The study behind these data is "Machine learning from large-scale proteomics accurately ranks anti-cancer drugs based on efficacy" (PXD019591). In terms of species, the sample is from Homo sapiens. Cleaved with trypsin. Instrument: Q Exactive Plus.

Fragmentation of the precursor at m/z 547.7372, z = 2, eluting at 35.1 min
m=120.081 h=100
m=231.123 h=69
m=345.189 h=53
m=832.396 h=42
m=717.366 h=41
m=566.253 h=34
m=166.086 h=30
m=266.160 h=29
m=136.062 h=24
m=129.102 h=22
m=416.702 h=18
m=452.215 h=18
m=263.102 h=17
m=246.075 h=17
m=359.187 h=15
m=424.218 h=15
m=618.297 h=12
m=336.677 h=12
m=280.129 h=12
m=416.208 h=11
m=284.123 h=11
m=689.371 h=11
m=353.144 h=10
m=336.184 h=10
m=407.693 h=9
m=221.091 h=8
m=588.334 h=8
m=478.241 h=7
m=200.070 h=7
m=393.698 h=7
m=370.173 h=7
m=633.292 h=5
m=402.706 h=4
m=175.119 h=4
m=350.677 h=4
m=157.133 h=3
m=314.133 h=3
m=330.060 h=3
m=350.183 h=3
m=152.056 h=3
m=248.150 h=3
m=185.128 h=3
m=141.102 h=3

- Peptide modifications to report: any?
  Yes. Modification list: phosphorylation on S6.

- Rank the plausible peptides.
  KHPDAS(ph)VNF - 0.99

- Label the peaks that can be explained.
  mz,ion
120.08,imm(F)
166.09,y1
248.15,b2-H2O
263.10,y2-NH3
266.16,b2
280.13,y2
284.12,internal-PDA
359.19,b7-H3PO4(2+)
416.21,b8-H3PO4(2+)
478.24,b4
618.30,b6-H3PO4
717.37,b7-H3PO4

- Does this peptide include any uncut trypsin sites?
  Missed cleavage count: 1; located after K1.